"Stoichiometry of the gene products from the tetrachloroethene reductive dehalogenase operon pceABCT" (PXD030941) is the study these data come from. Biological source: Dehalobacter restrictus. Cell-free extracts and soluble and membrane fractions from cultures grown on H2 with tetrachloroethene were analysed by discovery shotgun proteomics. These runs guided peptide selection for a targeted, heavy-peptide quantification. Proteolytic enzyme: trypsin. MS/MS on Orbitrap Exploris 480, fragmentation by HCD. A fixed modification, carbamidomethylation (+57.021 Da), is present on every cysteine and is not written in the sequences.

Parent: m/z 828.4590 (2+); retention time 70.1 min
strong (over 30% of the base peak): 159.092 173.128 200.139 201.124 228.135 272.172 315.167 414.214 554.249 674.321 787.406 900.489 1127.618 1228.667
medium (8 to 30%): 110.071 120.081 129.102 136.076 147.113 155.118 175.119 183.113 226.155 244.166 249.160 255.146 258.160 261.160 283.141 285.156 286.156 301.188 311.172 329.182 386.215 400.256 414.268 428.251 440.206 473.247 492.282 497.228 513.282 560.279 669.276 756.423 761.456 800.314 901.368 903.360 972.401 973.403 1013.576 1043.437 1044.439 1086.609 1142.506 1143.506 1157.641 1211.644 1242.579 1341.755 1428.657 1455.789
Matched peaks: 175.119 y1, 272.172 y2, 386.215 y3, 473.247 y4, 560.279 y5, 674.321 y6, 787.406 y7, 900.489 y8, 1013.576 y9, 1127.618 y10, 1228.667 y11, 1341.755 y12, 1455.789 y13, 201.124 b2, 315.167 b3, 428.251 b4, 756.423 b7, 255.146 y2-NH3, 1211.644 y11-NH3, 183.113 b2-H2O, 173.128 a2, 400.256 a4, 200.139 internal IN-CO, 228.135 internal IN, 311.172 internal NIT-H2O, 329.182 internal NIT
Suggested sequence: SINITNLLLNSSNPR (prob. 99%)
Modifications: none | Calculated monoisotopic mass: 1654.9002 Da | Error: +1.9 ppm | Explained intensity: 55% | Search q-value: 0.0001 | Protein's organism: Dehalobacter restrictus | Order not shown by the fragments: S1-I2